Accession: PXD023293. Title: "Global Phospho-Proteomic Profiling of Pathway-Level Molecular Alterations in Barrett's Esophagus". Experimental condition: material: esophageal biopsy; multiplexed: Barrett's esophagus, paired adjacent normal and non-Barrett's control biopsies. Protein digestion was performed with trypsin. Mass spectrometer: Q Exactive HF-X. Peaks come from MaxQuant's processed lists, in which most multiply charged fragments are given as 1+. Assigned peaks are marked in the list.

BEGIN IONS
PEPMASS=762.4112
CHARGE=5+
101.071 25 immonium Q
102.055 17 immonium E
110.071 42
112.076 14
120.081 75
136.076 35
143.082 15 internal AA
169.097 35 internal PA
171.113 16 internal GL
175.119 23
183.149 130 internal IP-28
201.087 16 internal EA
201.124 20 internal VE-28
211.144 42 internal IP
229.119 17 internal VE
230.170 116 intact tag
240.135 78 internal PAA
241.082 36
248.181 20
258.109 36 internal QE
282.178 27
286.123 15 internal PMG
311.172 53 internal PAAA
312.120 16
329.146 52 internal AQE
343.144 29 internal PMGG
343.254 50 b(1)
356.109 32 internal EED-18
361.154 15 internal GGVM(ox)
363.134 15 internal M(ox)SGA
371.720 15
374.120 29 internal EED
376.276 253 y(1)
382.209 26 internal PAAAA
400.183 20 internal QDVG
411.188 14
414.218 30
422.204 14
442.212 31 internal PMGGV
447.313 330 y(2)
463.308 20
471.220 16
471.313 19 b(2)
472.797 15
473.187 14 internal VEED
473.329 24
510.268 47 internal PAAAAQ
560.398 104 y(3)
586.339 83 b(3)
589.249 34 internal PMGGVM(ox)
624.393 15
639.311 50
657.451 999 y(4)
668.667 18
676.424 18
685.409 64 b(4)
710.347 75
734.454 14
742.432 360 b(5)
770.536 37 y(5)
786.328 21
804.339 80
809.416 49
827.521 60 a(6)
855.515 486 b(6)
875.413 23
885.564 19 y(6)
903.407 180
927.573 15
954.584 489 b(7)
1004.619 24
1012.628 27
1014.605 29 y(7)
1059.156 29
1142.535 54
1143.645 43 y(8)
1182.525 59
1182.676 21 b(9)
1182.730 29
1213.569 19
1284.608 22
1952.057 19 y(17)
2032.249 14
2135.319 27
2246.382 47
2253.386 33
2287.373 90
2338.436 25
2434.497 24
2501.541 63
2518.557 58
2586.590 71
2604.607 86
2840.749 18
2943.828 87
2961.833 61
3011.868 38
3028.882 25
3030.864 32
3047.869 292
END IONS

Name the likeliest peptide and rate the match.
(tmt)-IQDVGLVPMGGVM(ox)SGAVPAAAAQEAVEEDIPIAK(tmt)
Probability: 90%
Not ruled out: (tmt)-IQDVGLVPM(ox)GGVMSGAVPAAAAQEAVEEDIPIAK(tmt), probability 5%

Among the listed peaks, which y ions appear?
y1, y2, y3, y4, y5, y6, y7, y8 and y17.

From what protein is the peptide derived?
Large ribosomal subunit protein bL12m (MRPL12, P52815), residues 92 to 125.

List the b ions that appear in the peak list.
b1, b2, b3, b4, b5, b6, b7 and b9.